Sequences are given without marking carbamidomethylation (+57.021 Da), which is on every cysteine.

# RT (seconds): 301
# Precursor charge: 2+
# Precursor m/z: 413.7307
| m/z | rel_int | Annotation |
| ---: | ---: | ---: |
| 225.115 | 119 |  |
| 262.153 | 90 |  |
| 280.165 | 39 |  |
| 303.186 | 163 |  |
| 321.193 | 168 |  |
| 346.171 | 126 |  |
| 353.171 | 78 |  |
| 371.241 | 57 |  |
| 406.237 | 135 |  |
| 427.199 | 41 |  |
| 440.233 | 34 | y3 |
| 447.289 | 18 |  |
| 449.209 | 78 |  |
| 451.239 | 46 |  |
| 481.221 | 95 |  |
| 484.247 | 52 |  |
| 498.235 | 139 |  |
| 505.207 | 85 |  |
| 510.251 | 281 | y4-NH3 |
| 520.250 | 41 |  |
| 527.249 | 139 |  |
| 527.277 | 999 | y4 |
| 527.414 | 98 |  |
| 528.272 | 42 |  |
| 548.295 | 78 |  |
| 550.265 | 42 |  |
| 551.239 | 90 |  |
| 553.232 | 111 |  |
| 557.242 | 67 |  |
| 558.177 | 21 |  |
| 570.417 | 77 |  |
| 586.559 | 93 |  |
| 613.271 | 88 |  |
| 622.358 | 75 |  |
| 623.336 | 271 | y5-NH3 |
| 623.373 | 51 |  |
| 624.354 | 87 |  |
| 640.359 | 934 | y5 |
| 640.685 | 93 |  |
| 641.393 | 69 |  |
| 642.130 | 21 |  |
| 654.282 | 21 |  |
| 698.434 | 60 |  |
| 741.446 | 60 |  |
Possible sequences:
1) SVISHQR (likely)
Precursor neutral mass: 825.447 Da

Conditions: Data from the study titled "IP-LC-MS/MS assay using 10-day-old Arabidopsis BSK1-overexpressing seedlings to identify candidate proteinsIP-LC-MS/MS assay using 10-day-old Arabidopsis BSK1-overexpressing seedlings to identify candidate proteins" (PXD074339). The material is from Arabidopsis thaliana. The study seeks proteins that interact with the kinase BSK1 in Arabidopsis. Experimental condition: material: seedlings; time: 10 days; extract: anti-GFP immunoprecipitation. Digestion was done with trypsin. Note that the data were acquired on timsTOF Pro with CID fragmentation.